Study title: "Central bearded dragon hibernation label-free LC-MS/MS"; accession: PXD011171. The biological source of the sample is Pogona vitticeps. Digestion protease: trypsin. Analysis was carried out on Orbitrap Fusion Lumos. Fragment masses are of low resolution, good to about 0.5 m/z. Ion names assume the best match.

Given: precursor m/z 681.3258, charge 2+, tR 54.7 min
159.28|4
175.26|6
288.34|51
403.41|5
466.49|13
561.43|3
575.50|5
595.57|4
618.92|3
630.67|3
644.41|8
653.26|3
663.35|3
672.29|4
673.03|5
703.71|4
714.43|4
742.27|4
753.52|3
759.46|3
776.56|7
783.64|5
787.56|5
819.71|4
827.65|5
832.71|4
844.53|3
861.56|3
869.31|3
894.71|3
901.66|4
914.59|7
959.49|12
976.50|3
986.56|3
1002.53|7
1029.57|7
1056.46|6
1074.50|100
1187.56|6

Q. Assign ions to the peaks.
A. 175.26 = y1, 575.50 = y5, 466.49 = y8++, 787.56 = b6, 959.49 = b8, 1074.50 = b9, 1187.56 = b10, 714.43 = y6-NH3, 914.59 = y8-NH3, 1029.57 = y9-NH3, 1056.46 = b9-H2O, 759.46 = a6, 288.34 = y2 or a2, 159.28 = imm. W

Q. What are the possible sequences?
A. (ac)-SWDSLRGDDLR (99%)

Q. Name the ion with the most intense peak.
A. The ion b9 gives the peak at m/z 1074.50; it corresponds to the first 9 residues (SWDSLRGDD), charge 1+.

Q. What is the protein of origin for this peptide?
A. Dual specificity protein phosphatase (DUSP13B, A0A6J0TXP6), residues 2 to 12.

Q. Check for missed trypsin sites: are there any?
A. Missed cleavages: 1; C-terminal to R6.

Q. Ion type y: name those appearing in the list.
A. y1, y5 and y8.